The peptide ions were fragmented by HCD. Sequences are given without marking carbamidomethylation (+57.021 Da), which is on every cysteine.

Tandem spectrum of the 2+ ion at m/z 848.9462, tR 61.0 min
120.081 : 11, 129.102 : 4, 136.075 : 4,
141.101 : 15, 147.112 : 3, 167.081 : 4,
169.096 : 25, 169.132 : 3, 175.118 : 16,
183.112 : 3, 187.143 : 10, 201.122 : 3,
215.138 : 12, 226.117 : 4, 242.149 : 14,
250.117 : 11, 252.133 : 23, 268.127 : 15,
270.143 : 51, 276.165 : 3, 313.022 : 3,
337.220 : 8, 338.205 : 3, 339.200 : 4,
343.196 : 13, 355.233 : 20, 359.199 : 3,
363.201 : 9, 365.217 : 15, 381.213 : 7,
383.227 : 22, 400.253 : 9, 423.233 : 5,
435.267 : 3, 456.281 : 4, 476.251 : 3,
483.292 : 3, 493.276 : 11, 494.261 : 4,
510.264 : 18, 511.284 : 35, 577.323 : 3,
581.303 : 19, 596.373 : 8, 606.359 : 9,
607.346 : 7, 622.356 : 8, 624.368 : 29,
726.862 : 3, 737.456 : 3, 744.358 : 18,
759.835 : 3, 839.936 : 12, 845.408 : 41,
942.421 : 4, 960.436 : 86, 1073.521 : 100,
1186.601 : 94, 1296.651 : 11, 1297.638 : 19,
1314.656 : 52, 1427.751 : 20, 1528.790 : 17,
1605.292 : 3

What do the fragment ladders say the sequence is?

Precursor (2+) at m/z 848.9462: neutral mass 1695.878 Da.

In the y series, reading runs from the C-terminus and begins at water plus a proton (19.018):
y1 175.118: +156.100 = R
y2 276.165: +101.047 = T
y3 423.233: +147.068 = F
y4 510.264: +87.031 = S
y5 581.303: +71.039 = A
y6 744.358: +163.055 = Y
y7 845.408: +101.050 = T
y8 960.436: +115.028 = D
y9 1073.521: +113.085 = L/I
y10 1186.601: +113.080 = L/I
y11 1314.656: +128.055 = Q
y12 1427.751: +113.095 = L/I
y13 1528.790: +101.039 = T
MH+ - last y ion: 168.10 = perhaps A + P (order unknown)

The b series goes from the N-terminus, and its starting value is a proton (1.007):
b2 169.096: +168.089 = perhaps A + P (order unknown)
b3 270.143: +101.047 = T
b4 383.227: +113.084 = L/I
b5 511.284: +128.057 = Q
b6 624.368: +113.084 = L/I
b7 737.456: +113.088 = L/I

Reading, N- to C-terminus: [168.089]TLQLLDTYASFTR (unresolved stretches are given as masses). Mass does not tell L from I, so L stands for either.

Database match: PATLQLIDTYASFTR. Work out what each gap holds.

PA weighs 168.090, for the gap of 168.089.
Peptide mass: 1695.883 Da (calculated).

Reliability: confident
Peak annotations: 120.081 -> imm. F, 136.075 -> imm. Y, 141.101 -> a2+, 169.096 -> b2+, 175.118 -> y1+, 187.143 -> int. TL-CO, 215.138 -> int. TL, 242.149 -> a3+, 252.133 -> b3-H2O+, 270.143 -> b3+, 276.165 -> y2+, 343.196 -> int. TLQ, 355.233 -> a4+, 365.217 -> b4-H2O+, 383.227 -> b4+, 423.233 -> y3+, 456.281 -> int. TLQL, 483.292 -> a5+, 493.276 -> b5-H2O+, 494.261 -> b5-NH3+, 510.264 -> y4+, 511.284 -> b5+, 581.303 -> y5+, 596.373 -> a6+, 606.359 -> b6-H2O+, 607.346 -> b6-NH3+, 624.368 -> b6+, 737.456 -> b7+, 744.358 -> y6+, 839.936 -> precursor-H2O++, 845.408 -> y7+, 942.421 -> y8-H2O+, 960.436 -> y8+, 1073.521 -> y9+, 1186.601 -> y10+, 1296.651 -> y11-H2O+, 1297.638 -> y11-NH3+, 1314.656 -> y11+, 1427.751 -> y12+, 1528.790 -> y13+